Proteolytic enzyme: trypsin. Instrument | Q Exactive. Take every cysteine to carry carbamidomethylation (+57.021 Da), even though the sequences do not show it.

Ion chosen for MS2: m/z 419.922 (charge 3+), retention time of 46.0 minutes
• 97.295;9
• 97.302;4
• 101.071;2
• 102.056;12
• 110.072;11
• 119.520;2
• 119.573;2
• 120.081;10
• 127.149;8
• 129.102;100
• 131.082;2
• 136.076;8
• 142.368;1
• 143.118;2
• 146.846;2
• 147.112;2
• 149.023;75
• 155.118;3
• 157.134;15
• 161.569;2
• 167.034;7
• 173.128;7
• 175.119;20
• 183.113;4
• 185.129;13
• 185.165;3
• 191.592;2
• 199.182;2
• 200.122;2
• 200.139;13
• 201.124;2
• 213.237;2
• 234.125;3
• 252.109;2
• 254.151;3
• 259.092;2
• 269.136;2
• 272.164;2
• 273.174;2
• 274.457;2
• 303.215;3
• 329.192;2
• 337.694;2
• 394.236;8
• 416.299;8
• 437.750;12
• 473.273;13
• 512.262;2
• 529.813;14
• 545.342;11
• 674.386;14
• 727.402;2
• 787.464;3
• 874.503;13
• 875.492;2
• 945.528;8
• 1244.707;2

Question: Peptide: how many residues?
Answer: Its length is 11 residues.

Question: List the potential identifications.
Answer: AKLASLEELKR
Conf.: 99%

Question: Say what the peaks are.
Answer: y1 175.119, y2 303.215, y3 416.299, y4 545.342, y4++ 273.174, y5 674.386, y5++ 337.694, y6 787.464, y6++ 394.236, y7 874.503, y7++ 437.750, y8 945.528, y8++ 473.273, y9++ 529.813, b2 200.139, b2-NH3 183.113, imm(E) 102.056

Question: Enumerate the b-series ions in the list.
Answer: b2.

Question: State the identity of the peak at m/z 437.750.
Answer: Identity of m/z 437.750: y7++ - the last 7 residues (SLEELKR), charge 2+.